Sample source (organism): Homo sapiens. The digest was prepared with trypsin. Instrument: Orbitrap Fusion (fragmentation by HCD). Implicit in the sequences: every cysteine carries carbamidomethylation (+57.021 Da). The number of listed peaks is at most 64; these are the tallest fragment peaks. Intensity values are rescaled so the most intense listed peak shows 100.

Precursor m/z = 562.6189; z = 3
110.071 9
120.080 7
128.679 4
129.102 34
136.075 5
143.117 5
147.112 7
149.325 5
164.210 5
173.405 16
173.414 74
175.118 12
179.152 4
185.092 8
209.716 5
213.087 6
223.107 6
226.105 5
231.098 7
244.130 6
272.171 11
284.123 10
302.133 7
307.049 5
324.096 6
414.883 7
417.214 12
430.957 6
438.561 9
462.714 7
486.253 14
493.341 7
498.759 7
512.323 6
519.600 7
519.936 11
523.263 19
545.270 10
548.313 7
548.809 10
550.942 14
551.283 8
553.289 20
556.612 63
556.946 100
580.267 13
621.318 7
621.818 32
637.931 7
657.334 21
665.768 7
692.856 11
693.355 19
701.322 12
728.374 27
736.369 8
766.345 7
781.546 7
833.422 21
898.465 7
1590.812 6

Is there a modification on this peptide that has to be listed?
No, none.

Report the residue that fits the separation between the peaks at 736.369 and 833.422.
A residue mass of 97.053, that of proline (P), matches the observed gap of 97.053.

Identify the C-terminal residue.
That is arginine (R).

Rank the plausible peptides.
- ETAAAHGSKPNVYANR | very strong

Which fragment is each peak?
imm(H) (110.071); imm(Y) (136.075); y1 (175.118); b2-18 (213.087); b2 (231.098); int(TAA) (244.130); b3-18 (284.123); b3 (302.133); y7(2+) (417.214); y15(3+) (519.600); y15(3+) 13C (519.936); y4 (523.263); int(PNVYA) (545.270); y10(2+) (553.289); prec-18(3+) (556.612); prec-18(3+) 13C (556.946); y11(2+) (621.818); y12(2+) (657.334); y13(2+) (692.856); y14(2+) (728.374); y6 (736.369); y7 (833.422)